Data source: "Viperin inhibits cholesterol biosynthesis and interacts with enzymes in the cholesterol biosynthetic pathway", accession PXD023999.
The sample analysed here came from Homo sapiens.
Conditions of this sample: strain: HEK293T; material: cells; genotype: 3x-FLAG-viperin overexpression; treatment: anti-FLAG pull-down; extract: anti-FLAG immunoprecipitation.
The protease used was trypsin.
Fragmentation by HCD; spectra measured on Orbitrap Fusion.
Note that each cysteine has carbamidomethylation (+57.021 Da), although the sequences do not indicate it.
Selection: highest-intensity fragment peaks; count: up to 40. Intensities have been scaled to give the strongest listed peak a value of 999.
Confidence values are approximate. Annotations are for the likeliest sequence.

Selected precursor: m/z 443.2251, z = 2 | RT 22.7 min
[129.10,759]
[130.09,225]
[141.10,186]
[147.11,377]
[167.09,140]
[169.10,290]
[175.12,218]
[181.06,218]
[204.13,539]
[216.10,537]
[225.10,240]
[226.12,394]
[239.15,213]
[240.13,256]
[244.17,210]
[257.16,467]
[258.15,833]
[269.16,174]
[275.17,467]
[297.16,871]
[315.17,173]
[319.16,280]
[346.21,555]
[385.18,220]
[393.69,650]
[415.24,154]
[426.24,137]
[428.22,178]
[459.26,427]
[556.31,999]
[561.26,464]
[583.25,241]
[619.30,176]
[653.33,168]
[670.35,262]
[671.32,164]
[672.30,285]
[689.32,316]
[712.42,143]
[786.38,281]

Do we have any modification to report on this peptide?
Nope.

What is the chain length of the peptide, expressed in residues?
8 residues.

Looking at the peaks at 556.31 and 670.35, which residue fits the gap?
A residue mass of 114.04, that of asparagine (N), matches the observed gap of 114.04.

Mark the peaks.
| m/z | ion |
|---|---|
| 147.11 | y1 +K |
| 459.26 | y4 +PQS |
| 556.31 | y5 +P |
| 670.35 | y6 +N |
| 216.10 | b2 +SQ |
| 129.10 | y1-H2O |
| 130.09 | y1-NH3 |
| 653.33 | y6-NH3 |

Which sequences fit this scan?
SQNPPQSK
Confidence: probable